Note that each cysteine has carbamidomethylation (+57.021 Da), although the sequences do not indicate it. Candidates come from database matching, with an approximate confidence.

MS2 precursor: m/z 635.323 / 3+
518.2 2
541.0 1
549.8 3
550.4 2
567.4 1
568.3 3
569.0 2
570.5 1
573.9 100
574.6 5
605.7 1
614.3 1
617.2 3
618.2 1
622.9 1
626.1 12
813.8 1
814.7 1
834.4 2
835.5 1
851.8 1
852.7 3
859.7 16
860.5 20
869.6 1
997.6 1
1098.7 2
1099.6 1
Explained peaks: {"573.9": "y15^3", "860.5": "y15^2 or b16^2"}
Putative IDs:
* AIPNM[Oxidation]NVIR[Label:13C(6)15N(4)]PADGNETR[Label:13C(6)15N(4)] | 0.65
Precursor neutral mass: 1902.947 Da

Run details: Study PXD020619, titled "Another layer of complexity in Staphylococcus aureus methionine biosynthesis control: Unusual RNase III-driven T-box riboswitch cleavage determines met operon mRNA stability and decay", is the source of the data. Taxon: Staphylococcus aureus subsp. aureus str. Newman. The protease here was trypsin. The technique used to fragment the peptides was CID. Fragment tolerance: 0.5 m/z.